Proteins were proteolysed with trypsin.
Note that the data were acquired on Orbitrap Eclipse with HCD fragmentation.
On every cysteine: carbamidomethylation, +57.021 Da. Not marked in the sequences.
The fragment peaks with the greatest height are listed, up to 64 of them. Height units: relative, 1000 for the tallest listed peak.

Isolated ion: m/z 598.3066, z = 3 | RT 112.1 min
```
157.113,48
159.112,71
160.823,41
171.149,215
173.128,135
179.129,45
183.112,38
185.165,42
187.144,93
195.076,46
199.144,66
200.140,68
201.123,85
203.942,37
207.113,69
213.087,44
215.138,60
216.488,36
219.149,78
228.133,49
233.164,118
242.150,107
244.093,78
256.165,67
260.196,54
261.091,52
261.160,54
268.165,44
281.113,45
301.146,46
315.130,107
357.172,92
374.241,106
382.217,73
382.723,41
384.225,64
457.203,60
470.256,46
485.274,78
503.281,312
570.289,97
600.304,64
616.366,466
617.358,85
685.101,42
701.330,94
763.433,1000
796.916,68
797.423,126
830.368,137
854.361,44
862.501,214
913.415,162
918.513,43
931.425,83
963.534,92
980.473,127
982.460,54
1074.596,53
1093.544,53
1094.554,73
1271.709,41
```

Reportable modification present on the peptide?
No.

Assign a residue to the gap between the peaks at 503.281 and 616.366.
Between the peaks lies a gap of 113.085, matching leucine or isoleucine (L/I), for which the residue mass is 113.084.

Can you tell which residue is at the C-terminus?
The residue is lysine (K).

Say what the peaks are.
[(260.196, "y2"), (374.241, "y3"), (503.281, "y4"), (616.366, "y5"), (763.433, "y6"), (382.217, "y6^2"), (862.501, "y7"), (256.165, "b3"), (384.225, "b4"), (570.289, "b6"), (701.330, "b7"), (830.368, "b8"), (931.425, "b9"), (485.274, "y4-H2O"), (1074.596, "y9-H2O"), (913.415, "b9-H2O"), (173.128, "int. TV-CO"), (183.112, "int. TV-H2O"), (200.140, "int. NL-CO"), (201.123, "int. TV"), (228.133, "int. NL"), (233.164, "int. FL-CO"), (242.150, "int. IQ"), (244.093, "int. EN"), (261.091, "int. EM"), (261.160, "int. FL"), (315.130, "int. QGE")]

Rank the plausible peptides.
AAIQGEMETVFLENLK
Chance of being right: 99%